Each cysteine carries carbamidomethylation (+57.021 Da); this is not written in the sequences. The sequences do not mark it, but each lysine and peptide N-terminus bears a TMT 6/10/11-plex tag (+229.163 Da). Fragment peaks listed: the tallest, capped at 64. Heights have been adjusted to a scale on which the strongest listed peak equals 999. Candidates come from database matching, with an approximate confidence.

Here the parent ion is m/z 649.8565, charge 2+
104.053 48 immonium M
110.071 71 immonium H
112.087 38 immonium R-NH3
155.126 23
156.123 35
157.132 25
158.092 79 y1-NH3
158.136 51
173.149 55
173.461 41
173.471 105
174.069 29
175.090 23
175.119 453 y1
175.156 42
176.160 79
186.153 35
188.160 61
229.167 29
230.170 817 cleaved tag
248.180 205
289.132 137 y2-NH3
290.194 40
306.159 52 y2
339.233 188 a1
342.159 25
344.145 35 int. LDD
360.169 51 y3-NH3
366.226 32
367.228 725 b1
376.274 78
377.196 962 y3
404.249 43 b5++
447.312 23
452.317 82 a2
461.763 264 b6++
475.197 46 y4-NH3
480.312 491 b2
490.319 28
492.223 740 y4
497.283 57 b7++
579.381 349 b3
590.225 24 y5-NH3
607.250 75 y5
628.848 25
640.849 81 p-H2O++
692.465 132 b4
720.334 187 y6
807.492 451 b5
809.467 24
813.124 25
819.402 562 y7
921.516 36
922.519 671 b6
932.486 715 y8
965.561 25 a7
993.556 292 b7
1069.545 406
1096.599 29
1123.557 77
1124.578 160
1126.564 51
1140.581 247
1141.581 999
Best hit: HIVLDDAMR
ID confidence: 99%
Calculated mass: 1297.7015 Da
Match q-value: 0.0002
Protein match: Trehalose synthase-like protein (CTHT_0019540, G0S338)
Residues: 389-397
Precursor neutral mass: 1297.698 Da

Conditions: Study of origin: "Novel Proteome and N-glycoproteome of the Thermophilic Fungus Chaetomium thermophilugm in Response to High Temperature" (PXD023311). The sample originates from Thermochaetoides thermophila. The sample: strain: CGMCC 3.17990; material: mycelium; medium: CCM medium; time: 3 days growth; temperature: 30, 50 and 55 °C mixed in one TMT set; fraction: 15. Digestion of the proteins employed trypsin. Precursors were fragmented using HCD; instrument: Q Exactive Plus.